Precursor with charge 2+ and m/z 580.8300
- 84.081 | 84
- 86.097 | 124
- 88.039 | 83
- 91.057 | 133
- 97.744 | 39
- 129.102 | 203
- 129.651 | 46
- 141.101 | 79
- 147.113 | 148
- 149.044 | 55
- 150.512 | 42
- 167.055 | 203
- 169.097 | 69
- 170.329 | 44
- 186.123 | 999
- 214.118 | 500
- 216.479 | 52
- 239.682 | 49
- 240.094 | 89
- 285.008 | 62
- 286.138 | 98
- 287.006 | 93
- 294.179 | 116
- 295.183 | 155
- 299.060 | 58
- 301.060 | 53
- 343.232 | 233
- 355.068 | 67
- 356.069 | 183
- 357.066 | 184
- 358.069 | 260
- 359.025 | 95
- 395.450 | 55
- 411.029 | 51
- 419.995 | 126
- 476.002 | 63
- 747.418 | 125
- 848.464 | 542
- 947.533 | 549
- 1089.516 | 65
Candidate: NVVTTTTTPVK (0.99)
Formula: C50H89N13O18; Theoretical neutral mass: 1159.6449 Da; Mass error: +0.5 ppm; Backbone bonds with an ion: 5 of 10; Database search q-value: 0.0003; Protein match: Lipoprotein (SAMN05444388_101606, A0A1M5GX44); Precursor neutral mass: 1159.645 Da
Labelled peaks: 186.123 = a2, 947.533 = y9, 848.464 = y8, 214.118 = b2, 343.232 = y3, 129.102 = y1-H2O, 147.113 = y1, 747.418 = y7, 84.081 = Imm-K-NH3

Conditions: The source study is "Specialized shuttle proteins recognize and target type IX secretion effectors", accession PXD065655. Sample source (organism): Flavobacterium johnsoniae. The sample: strain: CJ1827 (streptomycin-resistant derivative of ATCC 17061); material: cell lysate; medium: Casitone Yeast Extract (CYE); extract: anti-GFP co-immunoprecipitation after DSSO cross-linking. Cleavage enzyme: trypsin. Spectra from Q Exactive Plus. Where isotope peaks gave a fragment's charge, it was converted to its singly charged m/z.